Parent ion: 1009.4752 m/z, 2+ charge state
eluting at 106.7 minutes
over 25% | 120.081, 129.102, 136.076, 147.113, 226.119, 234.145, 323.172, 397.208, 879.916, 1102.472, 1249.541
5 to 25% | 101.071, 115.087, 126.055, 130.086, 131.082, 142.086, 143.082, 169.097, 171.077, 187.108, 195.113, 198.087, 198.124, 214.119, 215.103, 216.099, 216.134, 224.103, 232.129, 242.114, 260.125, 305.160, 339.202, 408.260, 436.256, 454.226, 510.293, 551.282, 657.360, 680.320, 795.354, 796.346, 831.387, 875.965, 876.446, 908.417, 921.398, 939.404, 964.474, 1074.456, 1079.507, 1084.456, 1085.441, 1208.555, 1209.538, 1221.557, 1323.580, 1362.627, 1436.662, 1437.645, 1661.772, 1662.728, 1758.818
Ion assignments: 147.11 y1 +K, 234.15 y2 +S, 397.21 y3 +Y, 510.29 y4 +L, 657.36 y5 +F, 964.47 y8 +GSY, 1079.51 y9 +D, 1208.56 y10 +E, 1323.58 y11 +D, 1436.66 y12 +L, 1661.77 y14 +PQ, 831.39 y14 2+, 1758.82 y15 +P, 879.92 y15 2+, 260.13 b2 +(cam)-TT, 454.23 b4 +PP, 129.10 y1-H2O, 130.09 y1-NH3, 216.13 y2-H2O, 242.11 b2-H2O, 131.08 a1, 232.13 a2, 195.11 internal PP, 198.12 internal PQ-CO, 226.12 internal PQ, 323.17 internal PPQ, 339.20 internal PQL, 436.26 internal PPQL, 551.28 internal PPQLD, 101.07 imm(Q), 120.08 imm(F), 136.08 imm(Y)
Peptide matches:
* (cam)-TTPPQLDEDGSYFLYSK: 65%
* something unlisted: 35%

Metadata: The sample is from Canis lupus familiaris. Recorded for this sample: material: serum; extract: SCX elution 100 mM NH4HCO3. enzyme=trypsin. The experiment used Q Exactive as its mass spectrometer.